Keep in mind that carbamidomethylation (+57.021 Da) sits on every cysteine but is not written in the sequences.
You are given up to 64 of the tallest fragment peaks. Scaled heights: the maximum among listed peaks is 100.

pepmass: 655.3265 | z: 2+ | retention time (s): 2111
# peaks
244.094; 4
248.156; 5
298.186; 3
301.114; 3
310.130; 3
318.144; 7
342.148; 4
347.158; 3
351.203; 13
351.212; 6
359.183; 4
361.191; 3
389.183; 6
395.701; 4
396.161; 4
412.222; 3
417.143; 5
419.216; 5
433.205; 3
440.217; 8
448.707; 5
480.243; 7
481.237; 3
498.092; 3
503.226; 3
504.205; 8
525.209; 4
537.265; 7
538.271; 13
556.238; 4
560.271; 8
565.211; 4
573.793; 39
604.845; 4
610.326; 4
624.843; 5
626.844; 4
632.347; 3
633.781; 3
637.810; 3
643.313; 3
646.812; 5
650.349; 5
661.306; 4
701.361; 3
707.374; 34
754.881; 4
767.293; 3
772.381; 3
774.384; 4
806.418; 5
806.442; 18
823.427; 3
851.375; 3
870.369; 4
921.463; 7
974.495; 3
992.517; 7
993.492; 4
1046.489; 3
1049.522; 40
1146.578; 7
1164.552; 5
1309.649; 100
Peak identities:
  244.09 GAD internal
  318.14 b3
  351.20 y3
  389.18 b4
  440.22 PGADV internal
  480.24 y4
  504.21 b5
  537.27 y5
  573.79 y12(2+)
  632.35 y6-18
  646.81 precursor-17(2+)
  650.35 y6
  707.37 y7
  806.44 y8
  921.46 y9
  974.50 y10-18
  992.52 y10
  1049.52 y11
  1146.58 y12
  1309.65 precursor
Candidate: YPGADVGIGEFGK
Certainty: 0.99
Chemical formula: C60H88N14O19
Calculated monoisotopic mass: 1308.6350 Da
Error: +2.6 ppm
Backbone bonds with an ion: 10 of 12
Species: Caulobacter vibrioides
Neutral mass: 1308.638 Da
Order not shown by the fragments: F11-K13

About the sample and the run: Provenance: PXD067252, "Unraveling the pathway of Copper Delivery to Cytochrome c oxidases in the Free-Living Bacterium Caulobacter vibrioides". The sample under study is from Caulobacter vibrioides NA1000. Sample details: strain: NA1000; material: whole cells. The digest was prepared with trypsin. Instrument: timsTOF Pro.